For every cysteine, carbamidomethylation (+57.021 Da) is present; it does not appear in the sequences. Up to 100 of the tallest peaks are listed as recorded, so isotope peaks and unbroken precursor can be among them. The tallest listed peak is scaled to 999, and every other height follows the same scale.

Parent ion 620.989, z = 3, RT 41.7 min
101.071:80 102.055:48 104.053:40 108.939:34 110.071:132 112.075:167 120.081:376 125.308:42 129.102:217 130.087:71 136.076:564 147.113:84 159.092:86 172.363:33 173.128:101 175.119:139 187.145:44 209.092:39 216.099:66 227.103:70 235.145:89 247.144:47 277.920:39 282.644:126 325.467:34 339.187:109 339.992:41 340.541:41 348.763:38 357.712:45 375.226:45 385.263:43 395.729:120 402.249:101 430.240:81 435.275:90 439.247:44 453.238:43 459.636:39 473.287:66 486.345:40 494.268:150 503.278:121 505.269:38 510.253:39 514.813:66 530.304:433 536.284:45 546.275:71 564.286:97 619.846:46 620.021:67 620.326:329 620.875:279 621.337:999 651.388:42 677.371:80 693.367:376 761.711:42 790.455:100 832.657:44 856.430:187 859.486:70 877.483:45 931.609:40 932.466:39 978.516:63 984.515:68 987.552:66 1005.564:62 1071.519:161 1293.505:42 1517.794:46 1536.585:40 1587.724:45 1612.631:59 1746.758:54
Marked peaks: 101.071 (immonium Q); 110.071 (immonium H); 112.075 (a1); 136.076 (immonium Y); 175.119 (y1); 209.092 (b2-H2O); 216.099 (int SQ); 227.103 (b2); 282.644 (b5(2+)); 339.187 (b6(2+)); 395.729 (b7(2+)); 402.249 (y4); 430.240 (b8-H2O(2+)); 439.247 (b8(2+)); 473.287 (y5); 494.268 (b9-H2O(2+)); 503.278 (b9(2+)); 530.304 (y6); 536.284 (a5); 546.275 (b5-H2O); 564.286 (b5); 677.371 (b6); 693.367 (y7); 790.455 (b7); 856.430 (y8); 859.486 (b8-H2O); 877.483 (b8); 984.515 (y9); 987.552 (b9-H2O); 1071.519 (y10)
Possible identities:
1) [+42.0106]-PSLSHLLSQYYGAGVAR	99%
Modifications: acetylation on the N-terminus | Formula: C84H129N23O25 | Calculated monoisotopic mass: 1859.9530 Da | Measured neutral mass: 1859.945 Da

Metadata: The origin of the sample is Homo sapiens. For digestion, trypsin was used. Fragmented using HCD.